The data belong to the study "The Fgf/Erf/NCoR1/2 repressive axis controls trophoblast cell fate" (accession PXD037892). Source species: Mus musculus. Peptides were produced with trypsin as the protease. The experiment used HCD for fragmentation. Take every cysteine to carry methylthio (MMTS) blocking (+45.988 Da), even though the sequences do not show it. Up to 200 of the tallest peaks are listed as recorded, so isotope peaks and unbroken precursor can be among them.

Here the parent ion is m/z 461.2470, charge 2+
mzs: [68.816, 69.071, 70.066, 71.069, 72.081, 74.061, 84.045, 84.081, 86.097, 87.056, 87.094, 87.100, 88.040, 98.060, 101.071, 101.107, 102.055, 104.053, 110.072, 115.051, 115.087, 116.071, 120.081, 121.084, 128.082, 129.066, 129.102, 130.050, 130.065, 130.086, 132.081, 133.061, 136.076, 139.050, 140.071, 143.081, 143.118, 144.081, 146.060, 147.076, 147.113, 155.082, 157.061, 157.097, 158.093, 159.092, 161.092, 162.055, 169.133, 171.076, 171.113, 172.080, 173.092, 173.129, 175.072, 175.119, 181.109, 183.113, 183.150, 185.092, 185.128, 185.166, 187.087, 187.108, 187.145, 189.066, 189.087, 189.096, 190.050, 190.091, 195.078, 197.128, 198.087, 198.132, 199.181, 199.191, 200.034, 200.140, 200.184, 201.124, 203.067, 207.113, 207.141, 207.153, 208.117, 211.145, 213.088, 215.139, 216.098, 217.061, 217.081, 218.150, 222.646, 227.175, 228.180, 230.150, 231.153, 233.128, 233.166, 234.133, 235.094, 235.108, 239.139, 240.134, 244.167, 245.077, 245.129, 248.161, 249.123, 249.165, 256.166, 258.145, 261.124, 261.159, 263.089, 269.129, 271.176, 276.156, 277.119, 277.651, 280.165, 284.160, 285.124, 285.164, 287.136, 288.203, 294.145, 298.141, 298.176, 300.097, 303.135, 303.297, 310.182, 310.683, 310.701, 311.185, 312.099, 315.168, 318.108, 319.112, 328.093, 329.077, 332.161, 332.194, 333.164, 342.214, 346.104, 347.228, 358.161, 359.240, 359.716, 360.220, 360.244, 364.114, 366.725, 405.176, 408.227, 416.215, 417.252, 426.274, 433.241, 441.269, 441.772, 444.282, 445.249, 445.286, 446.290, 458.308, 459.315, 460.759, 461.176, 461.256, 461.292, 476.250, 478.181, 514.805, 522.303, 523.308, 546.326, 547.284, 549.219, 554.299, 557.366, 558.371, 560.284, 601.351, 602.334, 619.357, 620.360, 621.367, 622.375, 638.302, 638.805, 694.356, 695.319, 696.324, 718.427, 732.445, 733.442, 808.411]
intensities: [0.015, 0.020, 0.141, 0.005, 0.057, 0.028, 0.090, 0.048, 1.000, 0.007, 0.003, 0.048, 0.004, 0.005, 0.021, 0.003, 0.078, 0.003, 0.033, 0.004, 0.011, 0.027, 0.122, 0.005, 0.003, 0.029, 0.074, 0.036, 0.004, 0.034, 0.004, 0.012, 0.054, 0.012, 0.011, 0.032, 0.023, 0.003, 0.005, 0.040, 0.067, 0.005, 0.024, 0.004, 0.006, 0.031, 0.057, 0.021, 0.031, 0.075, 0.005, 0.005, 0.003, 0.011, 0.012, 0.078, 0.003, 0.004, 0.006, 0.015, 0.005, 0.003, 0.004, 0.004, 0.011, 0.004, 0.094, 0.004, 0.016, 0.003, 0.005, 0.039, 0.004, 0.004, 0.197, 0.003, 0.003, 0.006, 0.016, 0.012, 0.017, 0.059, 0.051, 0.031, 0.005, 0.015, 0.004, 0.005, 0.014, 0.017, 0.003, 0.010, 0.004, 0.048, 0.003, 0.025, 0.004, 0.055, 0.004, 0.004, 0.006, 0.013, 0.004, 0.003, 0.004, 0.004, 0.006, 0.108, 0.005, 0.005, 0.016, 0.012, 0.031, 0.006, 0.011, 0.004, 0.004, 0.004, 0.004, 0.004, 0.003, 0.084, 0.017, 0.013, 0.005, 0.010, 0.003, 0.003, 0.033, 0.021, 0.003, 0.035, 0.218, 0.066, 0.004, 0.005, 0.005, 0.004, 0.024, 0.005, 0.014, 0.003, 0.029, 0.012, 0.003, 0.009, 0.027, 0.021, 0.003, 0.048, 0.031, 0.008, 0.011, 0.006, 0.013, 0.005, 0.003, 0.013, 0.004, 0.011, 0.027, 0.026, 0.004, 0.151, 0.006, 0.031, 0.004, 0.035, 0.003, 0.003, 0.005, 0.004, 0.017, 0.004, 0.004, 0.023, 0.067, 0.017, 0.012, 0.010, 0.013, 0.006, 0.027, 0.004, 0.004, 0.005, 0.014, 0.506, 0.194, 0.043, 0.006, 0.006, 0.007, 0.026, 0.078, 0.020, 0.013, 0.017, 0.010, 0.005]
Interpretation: IICITNAK 99%
Mass error: -3.1 ppm
Backbone bonds with an ion: 7 of 7
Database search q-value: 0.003
From protein: Integrator complex subunit 13 (IntS13, Q8QZV7)
Position in protein: 160-167
Precursor neutral mass: 920.479 Da
Residues the ladder does not order: none
Peak assignments: 147.113 is y1 | 218.150 is y2 | 332.194 is y3 | 433.241 is y4 | 546.326 is y5 | 695.319 is y6 | 808.411 is y7 | 227.175 is b2 | 129.102 is y1-H2O | 130.086 is y1-NH3 | 200.140 is y2-H2O | 201.124 is y2-NH3 | 315.168 is y3-NH3 | 416.215 is y4-NH3 | 358.161 is b3-H2O | 199.181 is a2 | 287.136 is int(TNA) | 478.181 is int(CITN) | 74.061 is immonium T | 84.081 is immonium K-NH3 | 86.097 is immonium L/I | 87.056 is immonium N | 101.107 is immonium K | 87.100 is immonium L/I 13C | 228.180 is b2 13C | 696.324 is y6 13C